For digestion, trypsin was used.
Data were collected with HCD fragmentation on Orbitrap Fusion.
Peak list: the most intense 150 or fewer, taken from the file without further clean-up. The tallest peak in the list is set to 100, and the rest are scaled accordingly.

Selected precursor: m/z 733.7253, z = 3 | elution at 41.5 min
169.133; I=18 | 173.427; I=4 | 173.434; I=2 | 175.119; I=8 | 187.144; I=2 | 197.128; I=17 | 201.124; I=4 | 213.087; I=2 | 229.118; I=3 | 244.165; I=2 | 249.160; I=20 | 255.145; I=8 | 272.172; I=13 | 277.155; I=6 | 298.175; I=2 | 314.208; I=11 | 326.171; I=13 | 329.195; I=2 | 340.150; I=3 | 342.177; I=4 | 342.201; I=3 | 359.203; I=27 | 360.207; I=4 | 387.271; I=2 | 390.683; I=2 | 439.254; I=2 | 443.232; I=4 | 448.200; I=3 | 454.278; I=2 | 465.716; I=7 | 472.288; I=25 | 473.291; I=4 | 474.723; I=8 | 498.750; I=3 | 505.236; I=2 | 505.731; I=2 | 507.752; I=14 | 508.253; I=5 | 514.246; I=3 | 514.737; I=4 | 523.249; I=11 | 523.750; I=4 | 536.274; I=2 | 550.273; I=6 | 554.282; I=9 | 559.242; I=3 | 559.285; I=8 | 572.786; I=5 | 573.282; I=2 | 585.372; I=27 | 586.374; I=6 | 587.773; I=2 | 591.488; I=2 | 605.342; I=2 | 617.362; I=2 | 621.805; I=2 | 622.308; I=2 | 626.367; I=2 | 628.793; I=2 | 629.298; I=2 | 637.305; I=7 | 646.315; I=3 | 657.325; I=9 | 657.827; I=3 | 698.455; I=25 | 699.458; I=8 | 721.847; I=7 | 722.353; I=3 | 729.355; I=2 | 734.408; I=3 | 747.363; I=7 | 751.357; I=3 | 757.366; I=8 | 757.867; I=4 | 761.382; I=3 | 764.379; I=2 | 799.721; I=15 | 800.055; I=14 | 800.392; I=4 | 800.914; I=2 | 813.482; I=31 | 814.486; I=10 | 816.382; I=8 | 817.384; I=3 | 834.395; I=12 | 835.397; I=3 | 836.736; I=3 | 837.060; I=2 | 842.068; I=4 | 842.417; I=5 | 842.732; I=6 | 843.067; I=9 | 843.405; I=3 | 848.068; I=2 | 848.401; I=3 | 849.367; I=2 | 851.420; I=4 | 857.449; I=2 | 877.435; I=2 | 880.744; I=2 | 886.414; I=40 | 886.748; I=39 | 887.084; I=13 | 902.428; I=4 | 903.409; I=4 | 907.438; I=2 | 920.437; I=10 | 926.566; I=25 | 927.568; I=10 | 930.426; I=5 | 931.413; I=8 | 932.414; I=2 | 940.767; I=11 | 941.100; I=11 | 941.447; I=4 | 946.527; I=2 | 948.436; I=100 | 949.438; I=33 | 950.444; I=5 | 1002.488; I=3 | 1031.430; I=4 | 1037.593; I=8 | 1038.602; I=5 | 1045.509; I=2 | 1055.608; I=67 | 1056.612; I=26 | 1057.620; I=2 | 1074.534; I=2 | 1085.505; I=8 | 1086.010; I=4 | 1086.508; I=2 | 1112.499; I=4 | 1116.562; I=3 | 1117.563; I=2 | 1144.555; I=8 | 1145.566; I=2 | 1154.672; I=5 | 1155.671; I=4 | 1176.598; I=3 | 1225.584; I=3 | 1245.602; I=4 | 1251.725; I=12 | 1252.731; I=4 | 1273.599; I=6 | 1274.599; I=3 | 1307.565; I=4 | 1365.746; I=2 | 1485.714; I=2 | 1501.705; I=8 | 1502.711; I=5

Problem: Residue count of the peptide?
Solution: The peptide is 20 residues long.

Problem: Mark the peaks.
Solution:
y1 175.119
y2 272.172
y3 359.203
y4 472.288
y5 585.372
y6 698.455
y7 813.482
y8 926.566
y9 1055.608
y10 1154.672
y11 1251.725
y11++ 626.367
b2 201.124
b5 559.285
b6 646.315
b7 747.363
b8 834.395
b9 948.436
b9++ 474.723
b10++ 523.249
b11 1144.555
b11++ 572.786
b12 1273.599
b12++ 637.305
b14 1501.705
b14++ 751.357
y2-NH3 255.145
y3-NH3 342.177
y4-H2O 454.278
y9-H2O 1037.593
y11-H2O++ 617.362
b7-H2O 729.355
b8-H2O 816.382
b9-H2O 930.426
b9-NH3 931.413
b9-H2O++ 465.716
b10-H2O++ 514.246
b10-NH3++ 514.737
b12-NH3++ 628.793
a9 920.437
a11 1116.562
a12 1245.602
int. PV-CO 169.133
int. PV 197.128
int. VE 229.118
int. LSP 298.175
int. LLS 314.208
int. PVE 326.171
int. VEL 342.201
int. PVEL 439.254
int. PVELD 554.282
y3 iso1 360.207
y4 iso1 473.291
b10++ iso1 523.750
y5 iso1 586.374
b12-NH3++ iso1 629.298
y6 iso1 699.458
y7 iso1 814.486
b8-H2O iso1 817.384
b8 iso1 835.397
y8 iso1 927.568
b9-NH3 iso1 932.414
b9 iso1 949.438
b9 iso2 950.444
y9-H2O iso1 1038.602
y9 iso1 1056.612
y9 iso2 1057.620
a11 iso1 1117.563
b11 iso1 1145.566
y10 iso1 1155.671
y11 iso1 1252.731
b12 iso1 1274.599
b14 iso1 1502.711

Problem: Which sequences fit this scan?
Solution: VTRSDSTSNPVELDILLSPR 99%

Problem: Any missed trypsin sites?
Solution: 1 skipped, after R3.

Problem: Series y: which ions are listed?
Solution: y1, y2, y3, y4, y5, y6, y7, y8, y9, y10 and y11.

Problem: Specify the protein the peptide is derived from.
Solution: Bifunctional aspartate aminotransferase and glutamate/aspartate-prephenate aminotransferase (BVRB_5g126250, A0A0J8E360, Beta vulgaris), residues 55 to 74.